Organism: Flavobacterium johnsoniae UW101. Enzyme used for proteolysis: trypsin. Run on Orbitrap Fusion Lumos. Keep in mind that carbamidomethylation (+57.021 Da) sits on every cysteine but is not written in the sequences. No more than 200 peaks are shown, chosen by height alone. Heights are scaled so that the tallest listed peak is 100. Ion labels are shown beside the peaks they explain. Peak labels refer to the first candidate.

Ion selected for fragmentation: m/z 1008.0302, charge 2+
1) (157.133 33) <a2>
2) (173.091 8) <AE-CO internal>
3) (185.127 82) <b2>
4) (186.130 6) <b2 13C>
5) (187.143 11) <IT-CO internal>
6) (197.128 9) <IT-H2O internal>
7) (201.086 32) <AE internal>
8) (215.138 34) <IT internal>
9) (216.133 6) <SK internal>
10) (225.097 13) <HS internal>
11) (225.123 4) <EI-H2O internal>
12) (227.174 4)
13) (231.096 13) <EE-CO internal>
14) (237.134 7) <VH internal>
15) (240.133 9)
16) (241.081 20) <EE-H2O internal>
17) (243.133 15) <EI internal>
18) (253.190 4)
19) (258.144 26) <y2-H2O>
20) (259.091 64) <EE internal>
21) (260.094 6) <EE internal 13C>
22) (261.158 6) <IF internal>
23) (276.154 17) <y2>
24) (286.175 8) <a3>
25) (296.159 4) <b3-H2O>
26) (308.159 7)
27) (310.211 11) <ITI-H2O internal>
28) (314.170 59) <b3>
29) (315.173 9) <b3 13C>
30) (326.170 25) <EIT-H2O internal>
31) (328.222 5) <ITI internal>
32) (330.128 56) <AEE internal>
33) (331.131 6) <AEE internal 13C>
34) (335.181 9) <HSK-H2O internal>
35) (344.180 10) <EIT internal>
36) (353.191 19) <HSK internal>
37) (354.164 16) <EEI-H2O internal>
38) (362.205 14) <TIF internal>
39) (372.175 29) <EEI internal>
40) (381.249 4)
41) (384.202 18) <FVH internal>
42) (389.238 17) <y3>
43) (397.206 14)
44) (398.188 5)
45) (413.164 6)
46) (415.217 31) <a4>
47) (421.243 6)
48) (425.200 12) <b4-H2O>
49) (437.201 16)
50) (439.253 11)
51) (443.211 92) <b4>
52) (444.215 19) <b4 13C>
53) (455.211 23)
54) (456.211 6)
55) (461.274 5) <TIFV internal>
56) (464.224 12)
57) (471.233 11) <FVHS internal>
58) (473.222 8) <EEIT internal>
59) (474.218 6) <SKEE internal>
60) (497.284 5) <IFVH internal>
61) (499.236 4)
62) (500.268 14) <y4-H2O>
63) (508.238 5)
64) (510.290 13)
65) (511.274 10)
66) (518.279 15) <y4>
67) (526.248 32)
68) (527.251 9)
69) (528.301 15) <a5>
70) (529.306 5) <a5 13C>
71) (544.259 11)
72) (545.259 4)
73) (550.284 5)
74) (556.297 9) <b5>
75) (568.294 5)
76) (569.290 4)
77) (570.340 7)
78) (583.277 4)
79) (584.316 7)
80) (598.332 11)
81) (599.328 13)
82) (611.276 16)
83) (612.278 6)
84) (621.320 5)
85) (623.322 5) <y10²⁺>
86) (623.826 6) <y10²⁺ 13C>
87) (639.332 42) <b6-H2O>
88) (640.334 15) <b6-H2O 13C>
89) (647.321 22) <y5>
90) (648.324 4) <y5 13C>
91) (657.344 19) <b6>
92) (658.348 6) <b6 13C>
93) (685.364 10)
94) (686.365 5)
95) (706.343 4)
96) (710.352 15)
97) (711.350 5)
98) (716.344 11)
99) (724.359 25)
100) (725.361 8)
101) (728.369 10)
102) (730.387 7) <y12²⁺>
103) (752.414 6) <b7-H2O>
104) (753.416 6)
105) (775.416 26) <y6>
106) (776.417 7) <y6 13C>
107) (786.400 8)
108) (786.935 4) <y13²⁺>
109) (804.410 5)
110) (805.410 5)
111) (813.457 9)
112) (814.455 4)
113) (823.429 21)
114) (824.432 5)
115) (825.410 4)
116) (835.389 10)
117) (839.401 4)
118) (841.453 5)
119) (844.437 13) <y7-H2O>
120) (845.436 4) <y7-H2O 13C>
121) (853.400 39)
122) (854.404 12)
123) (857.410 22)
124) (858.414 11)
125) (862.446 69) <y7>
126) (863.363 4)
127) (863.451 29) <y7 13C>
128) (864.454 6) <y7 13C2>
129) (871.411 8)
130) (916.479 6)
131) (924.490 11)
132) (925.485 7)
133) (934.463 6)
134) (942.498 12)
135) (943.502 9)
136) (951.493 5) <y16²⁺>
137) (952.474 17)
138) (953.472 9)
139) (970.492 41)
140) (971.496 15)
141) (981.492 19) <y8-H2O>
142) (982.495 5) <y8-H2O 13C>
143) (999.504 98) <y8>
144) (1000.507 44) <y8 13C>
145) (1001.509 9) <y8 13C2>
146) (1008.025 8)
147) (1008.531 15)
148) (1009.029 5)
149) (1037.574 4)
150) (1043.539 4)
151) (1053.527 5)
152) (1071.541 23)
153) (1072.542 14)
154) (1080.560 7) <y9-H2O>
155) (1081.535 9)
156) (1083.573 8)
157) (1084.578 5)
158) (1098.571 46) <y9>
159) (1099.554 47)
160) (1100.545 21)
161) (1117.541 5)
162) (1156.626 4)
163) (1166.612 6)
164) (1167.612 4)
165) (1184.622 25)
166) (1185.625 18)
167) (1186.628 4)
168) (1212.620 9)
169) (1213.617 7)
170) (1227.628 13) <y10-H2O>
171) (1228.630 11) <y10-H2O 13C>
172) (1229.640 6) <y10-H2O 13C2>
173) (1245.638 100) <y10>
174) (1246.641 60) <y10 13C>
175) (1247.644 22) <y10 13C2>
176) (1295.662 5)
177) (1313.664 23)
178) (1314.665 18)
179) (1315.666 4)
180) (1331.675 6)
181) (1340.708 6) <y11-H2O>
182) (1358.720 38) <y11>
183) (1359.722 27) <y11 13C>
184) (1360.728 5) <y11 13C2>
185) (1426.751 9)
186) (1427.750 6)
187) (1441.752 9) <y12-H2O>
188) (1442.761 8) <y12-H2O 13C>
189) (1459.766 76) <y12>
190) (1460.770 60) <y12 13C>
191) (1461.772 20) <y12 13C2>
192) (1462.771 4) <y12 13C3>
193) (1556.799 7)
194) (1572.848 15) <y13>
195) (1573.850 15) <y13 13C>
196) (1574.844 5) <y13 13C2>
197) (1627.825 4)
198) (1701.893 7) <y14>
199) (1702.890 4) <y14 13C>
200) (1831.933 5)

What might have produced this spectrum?
* LAEEITIFVHSKEELEK 0.99

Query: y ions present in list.
y2, y3, y4, y5, y6, y7, y8, y9, y10, y11, y12, y13, y14 and y16.

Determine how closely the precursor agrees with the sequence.
m/z calculated: 1008.0384. Resulting error: -8.1 ppm.

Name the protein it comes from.
Tyrosine--tRNA ligase (tyrS, A5FMI1), residues 302 to 318.